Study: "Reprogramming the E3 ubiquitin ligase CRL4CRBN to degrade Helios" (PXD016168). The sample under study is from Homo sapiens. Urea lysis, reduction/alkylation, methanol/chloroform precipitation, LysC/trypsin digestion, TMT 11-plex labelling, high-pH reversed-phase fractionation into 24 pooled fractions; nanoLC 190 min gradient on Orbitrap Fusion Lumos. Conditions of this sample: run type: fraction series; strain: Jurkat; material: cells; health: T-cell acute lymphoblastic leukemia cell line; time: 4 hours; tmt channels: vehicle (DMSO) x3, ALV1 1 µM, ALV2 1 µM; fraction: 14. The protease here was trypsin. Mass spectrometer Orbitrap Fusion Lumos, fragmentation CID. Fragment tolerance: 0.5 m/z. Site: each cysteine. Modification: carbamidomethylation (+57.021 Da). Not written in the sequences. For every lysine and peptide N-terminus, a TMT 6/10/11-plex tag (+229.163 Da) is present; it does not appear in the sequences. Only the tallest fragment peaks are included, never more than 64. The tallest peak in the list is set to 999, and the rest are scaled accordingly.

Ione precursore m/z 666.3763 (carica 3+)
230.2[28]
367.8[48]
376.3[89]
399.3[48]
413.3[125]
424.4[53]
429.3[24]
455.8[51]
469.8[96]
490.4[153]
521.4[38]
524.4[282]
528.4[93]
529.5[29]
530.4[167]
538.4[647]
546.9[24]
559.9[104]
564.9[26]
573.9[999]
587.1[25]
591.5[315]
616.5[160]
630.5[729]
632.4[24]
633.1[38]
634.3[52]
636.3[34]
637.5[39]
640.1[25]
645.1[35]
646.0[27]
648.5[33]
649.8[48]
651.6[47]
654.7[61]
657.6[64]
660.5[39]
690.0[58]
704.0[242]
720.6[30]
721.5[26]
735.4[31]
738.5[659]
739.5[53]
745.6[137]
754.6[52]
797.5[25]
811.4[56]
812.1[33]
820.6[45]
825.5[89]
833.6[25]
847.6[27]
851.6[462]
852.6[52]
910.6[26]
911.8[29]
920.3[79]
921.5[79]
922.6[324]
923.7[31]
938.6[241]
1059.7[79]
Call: QAVHCIHAIFTNK 99%
PTMs: only the fixed ones
Backbone bonds with an ion: 11 of 12
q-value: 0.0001
From protein: Sister chromatid cohesion protein PDS5 homolog A (PDS5A, Q29RF7)
Residues: 738-750
Species: Homo sapiens
Observed mass: 1996.107 Da
Residues whose order the peaks leave open: H4-C5
Ion assignments: 376.3 is y1; 413.3 is b5^2+; 429.3 is b2; 469.8 is b6^2+; 490.4 is y2; 528.4 is b3; 529.5 is b3 isotope; 530.4 is y7^2+; 538.4 is b7^2+; 573.9 is b8^2+; 587.1 is y8^2+; 591.5 is y3; 630.5 is b9^2+; 648.5 is b4-NH3; 704.0 is b10^2+; 720.6 is y4-H2O; 735.4 is y10^2+; 738.5 is y4; 739.5 is y4 isotope; 745.6 is b11-H2O^2+; 754.6 is b11^2+; 797.5 is a5; 820.6 is y12^2+; 825.5 is b5; 833.6 is y5-H2O; 851.6 is y5; 852.6 is y5 isotope; 921.5 is b6-NH3; 922.6 is y6; 923.7 is y6 isotope; 938.6 is b6; 1059.7 is y7